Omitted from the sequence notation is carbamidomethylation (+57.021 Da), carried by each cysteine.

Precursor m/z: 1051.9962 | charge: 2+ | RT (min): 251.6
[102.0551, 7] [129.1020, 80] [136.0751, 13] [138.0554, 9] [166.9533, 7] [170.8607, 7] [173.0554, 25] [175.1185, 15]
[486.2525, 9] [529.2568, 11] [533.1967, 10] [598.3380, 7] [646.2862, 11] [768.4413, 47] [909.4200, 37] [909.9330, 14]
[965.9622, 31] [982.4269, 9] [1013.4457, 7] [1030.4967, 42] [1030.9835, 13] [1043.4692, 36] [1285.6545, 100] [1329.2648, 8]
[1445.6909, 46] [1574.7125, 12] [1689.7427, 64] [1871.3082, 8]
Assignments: 102.06 [Imm-E] | 136.08 [Imm-Y] | 173.06 [b1] | 175.12 [y1] | 486.25 [int(IKDE)] | 529.26 [b4] | 598.34 [y4] | 768.44 [y6] | 909.42 [y15^2] | 965.96 [y16^2] | 1043.47 [prec-17^2] | 1285.65 [y11] | 1445.69 [y12] | 1574.71 [y13] | 1689.74 [y14]
Call: [+43.0058]-EIKDECPSAFDGLYFLR
Confidence: near certain
Modified residues: carbamylation on the N-terminus
Chemical formula: C94H139N23O30S
Calculated mass: 2101.9779 Da
Error: -0.0 ppm
Share of listed intensity explained: 67%
Protein: Intelectin-1 (ITLN1, Q8WWA0)
Species: Homo sapiens
Measured neutral mass: 2101.978 Da
Order not shown by the fragments: P7-D11, G12-L13, Y14-L16

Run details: Sample species: Homo sapiens. Sample conditions: fraction: 01. Peptides were produced with trypsin as the protease. Fragmentation method: HCD.